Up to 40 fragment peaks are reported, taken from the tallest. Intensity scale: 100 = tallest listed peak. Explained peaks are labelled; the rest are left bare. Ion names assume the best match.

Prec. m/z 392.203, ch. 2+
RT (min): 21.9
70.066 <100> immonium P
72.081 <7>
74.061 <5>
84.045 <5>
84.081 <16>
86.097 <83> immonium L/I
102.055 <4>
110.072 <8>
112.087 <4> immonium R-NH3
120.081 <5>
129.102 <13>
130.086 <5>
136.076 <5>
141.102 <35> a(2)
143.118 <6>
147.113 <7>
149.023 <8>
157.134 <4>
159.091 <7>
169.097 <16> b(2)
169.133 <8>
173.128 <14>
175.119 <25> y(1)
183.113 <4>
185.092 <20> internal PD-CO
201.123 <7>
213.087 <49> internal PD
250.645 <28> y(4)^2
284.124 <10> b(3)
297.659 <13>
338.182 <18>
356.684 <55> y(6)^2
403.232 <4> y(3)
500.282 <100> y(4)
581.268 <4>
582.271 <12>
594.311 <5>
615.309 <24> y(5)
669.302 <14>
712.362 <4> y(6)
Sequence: APDPIDR (near certain, 98%)
Modifications: none
Chemical formula: C33H54N10O12
Calculated mass: 782.3923 Da
Backbone bonds with an ion: 5 of 6
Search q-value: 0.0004
From protein: Helix-turn-helix transcriptional regulator (EHO51_04665, A0A3G8M2D0)
Location: 4-10
Precursor neutral mass: 782.391 Da
Order taken from the database: I5-D6

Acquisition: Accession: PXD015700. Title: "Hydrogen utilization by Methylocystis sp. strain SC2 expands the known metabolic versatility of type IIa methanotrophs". The biological material was derived from Methylocystis hydrogenophila. Experimental condition: strain: SC2; material: cells. Enzyme used for proteolysis: trypsin. Instrument: Q Exactive.